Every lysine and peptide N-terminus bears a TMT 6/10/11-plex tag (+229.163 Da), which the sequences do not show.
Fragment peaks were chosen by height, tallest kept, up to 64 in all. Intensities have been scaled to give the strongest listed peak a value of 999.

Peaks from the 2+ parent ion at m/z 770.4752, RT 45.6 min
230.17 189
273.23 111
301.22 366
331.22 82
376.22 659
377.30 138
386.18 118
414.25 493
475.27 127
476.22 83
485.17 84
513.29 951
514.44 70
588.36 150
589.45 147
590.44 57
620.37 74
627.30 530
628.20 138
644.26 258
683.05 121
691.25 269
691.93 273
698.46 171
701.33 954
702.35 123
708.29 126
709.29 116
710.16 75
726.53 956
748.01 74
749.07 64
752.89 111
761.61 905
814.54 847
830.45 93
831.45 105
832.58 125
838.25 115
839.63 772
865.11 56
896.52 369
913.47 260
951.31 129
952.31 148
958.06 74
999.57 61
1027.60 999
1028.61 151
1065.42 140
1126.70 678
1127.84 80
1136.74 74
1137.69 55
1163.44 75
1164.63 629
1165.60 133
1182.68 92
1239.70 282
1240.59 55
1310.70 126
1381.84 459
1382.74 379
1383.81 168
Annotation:
1027.60	y7 or b8
726.53	b5
701.33	y4
513.29	y2 or b3
761.61	precursor-18^2
814.54	y5
839.63	b6
1126.70	y8
376.22	y1
1164.63	b9
627.30	b4
414.25	b2
896.52	b7
301.22	b1
1239.70	y9
913.47	y6
644.26	y3
698.46	a5
377.30	y1 isotope
628.20	b4 isotope
1165.60	b9 isotope
702.35	y4 isotope
386.18	a2
273.23	a1
485.17	a3
1127.84	y8 isotope
620.37	y9^2
1136.74	a9
999.57	a8
1240.59	y9 isotope
Call: AIVNVIGMHK
Certainty: 99%
Modifications: only the fixed ones
Chemical formula: C64[13C]8H124N16[15N]2O16S
Monoisotopic mass: 1538.9372 Da
Organism: Homo sapiens
Measured neutral mass: 1538.936 Da
Residues whose order the peaks leave open: V3-N4, M8-H9

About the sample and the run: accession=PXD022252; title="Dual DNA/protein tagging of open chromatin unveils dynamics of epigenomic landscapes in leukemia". The biological material was derived from Homo sapiens. Recorded for this sample: material: nuclear lysate; extract: streptavidin enrichment of biotin-tagged chromatin proteins. Proteolytic enzyme: trypsin. Fragmentation by CID; spectra measured on LTQ Orbitrap. Fragment tolerance: 0.5 m/z.